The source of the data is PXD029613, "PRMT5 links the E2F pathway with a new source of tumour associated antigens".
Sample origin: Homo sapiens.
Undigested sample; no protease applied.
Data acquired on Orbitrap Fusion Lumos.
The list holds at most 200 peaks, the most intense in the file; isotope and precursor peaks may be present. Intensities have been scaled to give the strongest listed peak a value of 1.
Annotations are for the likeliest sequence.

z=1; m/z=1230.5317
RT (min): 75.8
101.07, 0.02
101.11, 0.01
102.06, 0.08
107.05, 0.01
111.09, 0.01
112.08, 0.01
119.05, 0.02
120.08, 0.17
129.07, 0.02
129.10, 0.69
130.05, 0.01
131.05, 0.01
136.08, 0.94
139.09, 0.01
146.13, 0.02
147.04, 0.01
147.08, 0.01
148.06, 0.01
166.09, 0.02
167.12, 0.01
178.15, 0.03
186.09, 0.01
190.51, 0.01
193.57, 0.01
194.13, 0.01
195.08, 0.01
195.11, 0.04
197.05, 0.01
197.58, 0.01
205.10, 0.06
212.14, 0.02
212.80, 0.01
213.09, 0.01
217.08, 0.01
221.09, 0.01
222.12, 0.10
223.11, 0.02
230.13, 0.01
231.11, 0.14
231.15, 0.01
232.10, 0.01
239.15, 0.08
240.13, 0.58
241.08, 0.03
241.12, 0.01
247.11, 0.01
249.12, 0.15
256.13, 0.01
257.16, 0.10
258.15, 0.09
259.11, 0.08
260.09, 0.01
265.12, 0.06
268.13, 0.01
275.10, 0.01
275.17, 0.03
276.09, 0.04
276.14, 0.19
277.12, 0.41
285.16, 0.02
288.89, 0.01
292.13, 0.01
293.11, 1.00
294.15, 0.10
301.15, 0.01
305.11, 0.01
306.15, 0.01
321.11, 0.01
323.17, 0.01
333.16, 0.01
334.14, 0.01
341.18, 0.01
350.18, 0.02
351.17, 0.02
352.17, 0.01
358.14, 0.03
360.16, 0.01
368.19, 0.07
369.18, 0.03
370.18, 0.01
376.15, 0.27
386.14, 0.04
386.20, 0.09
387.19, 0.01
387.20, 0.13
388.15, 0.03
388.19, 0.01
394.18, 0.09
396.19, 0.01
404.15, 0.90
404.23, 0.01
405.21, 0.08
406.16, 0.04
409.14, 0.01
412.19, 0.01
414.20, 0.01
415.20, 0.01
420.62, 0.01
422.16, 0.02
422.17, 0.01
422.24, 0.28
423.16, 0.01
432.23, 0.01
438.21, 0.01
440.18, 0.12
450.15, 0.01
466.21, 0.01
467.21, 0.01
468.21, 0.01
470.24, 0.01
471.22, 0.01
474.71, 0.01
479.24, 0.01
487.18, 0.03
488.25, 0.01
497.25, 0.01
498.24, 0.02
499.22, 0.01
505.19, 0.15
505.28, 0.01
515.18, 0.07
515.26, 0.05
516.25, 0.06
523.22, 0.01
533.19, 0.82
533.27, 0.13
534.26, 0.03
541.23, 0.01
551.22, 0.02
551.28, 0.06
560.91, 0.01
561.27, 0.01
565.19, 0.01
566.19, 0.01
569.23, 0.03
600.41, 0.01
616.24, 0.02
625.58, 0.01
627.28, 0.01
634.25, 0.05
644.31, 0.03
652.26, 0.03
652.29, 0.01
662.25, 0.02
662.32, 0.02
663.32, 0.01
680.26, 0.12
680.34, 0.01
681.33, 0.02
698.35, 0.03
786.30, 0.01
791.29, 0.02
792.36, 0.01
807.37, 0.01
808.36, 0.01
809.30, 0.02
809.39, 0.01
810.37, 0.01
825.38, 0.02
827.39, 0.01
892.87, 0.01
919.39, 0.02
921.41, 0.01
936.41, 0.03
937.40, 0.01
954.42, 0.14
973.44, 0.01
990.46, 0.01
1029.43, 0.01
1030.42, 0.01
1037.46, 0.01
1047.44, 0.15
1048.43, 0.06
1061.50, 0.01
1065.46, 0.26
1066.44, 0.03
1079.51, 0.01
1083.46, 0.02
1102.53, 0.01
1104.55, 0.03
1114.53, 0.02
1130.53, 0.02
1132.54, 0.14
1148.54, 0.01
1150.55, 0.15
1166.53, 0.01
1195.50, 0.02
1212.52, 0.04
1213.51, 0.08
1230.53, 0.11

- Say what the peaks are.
  101.07 [imm. Q] | 101.11 [imm. K] | 102.06 [imm. E] | 120.08 [imm. F] | 136.08 [imm. Y] | 166.09 [y1] | 213.09 [a2] | 240.13 [int(EK-H2O)] | 241.08 [b2] | 249.12 [int(EF-CO)] | 257.16 [int(KQ)] | 258.15 [int(EK)] | 259.11 [int(EF-H2O)] | 265.12 [int(EY-CO)] | 275.10 [int(EY-H2O)] | 276.14 [y2-H2O] | 277.12 [int(EF)] | 293.11 [int(EY)] | 294.15 [y2] | 368.19 [int(EKQ-H2O)] | 376.15 [a3] | 386.20 [int(EKQ)] | 387.20 [int(FEK-H2O)] | 388.15 [int(EFE-H2O)] | 404.15 [b3] | 404.23 [y3-H2O] | 405.21 [int(FEK)] | 406.16 [int(EFE)] | 422.16 [int(EYE)] | 422.17 [int(YEF-H2O)] | 422.24 [y3] | 440.18 [int(YEF)] | 505.19 [a4] | 515.18 [b4-H2O] | 533.19 [b4] | 533.27 [y4-H2O] | 534.26 [y4-NH3] | 551.28 [y4] | 569.23 [int(EYEF)] | 652.26 [a5] | 662.25 [b5-H2O] | 680.26 [b5] | 680.34 [y5-H2O] | 681.33 [y5-NH3] | 698.35 [y5] | 791.29 [b6-H2O] | 809.30 [b6] | 809.39 [y6-H2O] | 810.37 [y6-NH3] | 827.39 [y6] | 919.39 [b7-H2O] | 937.40 [b7] | 973.44 [y7-NH3] | 990.46 [y7] | 1037.46 [a8] | 1047.44 [b8-H2O] | 1048.43 [b8-NH3] | 1065.46 [b8] | 1212.52 [precursor-H2O] | 1213.51 [precursor-NH3]

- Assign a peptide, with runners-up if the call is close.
  (pyro)-QEYEFEKQF [almost certain]

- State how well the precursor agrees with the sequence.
  The theoretical m/z is 1230.5313, which gives an error of +0.3 ppm.